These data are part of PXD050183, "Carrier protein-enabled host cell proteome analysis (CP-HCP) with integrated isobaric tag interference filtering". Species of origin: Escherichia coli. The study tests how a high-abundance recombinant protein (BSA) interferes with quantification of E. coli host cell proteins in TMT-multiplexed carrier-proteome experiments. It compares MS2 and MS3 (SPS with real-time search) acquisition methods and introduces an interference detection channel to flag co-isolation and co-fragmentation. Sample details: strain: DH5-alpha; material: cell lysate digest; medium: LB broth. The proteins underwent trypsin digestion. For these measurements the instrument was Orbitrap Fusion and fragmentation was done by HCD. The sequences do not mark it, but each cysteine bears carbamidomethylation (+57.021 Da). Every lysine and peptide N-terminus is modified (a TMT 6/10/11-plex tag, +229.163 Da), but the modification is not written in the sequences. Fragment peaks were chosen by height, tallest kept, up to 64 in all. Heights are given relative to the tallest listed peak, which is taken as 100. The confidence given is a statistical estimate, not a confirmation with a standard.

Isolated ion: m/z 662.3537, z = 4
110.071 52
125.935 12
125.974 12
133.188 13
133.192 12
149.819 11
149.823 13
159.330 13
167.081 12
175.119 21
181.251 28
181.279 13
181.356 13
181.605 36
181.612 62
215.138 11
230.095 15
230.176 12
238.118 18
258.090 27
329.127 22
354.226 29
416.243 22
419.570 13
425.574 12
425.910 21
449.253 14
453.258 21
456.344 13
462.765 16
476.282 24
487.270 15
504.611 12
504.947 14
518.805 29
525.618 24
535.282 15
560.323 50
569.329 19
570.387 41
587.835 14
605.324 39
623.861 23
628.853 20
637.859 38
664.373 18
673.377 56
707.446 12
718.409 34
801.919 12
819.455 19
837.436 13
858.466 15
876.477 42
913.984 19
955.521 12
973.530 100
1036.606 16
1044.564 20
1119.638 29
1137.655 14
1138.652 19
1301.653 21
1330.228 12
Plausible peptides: {"LLNHSELTHAPCAPGTLETLSR": "99%"}
PTMs: only the fixed ones; Precursor mass error: +2.2 ppm; Bond coverage: 15 of 21; Protein: Serine/threonine kinase YeaG (yeaG, P0ACY5); Position in protein: 345-366; Organism: Escherichia coli
Explained peaks:
  973.530 y9+
  673.377 b10++
  110.071 imm H
  560.323 b8-H2O++
  876.477 y8+
  570.387 b3+
  605.324 y5+
  637.859 b9++
  718.409 y6+
  1119.638 b8-H2O+
  354.226 b4++
  518.805 b7++
  258.090 internal PC
  476.282 y4+
  329.127 internal APC
  1301.653 y12+
  175.119 y1+
  453.258 b6-H2O++
  1044.564 y10+
  628.853 b9-H2O++
  819.455 y7+
  569.329 b8++
  1138.652 b8+ isotope
  664.373 b10-H2O++
  1036.606 b7+
  487.270 y9++
  230.095 internal PC-CO
  858.466 y8-H2O+
  1137.655 b8+
  449.253 b10+++
  837.436 b13++
  456.344 b2+
  955.521 y9-H2O+
  707.446 b4+
  801.919 b12++
  425.574 b9+++
  215.138 internal LT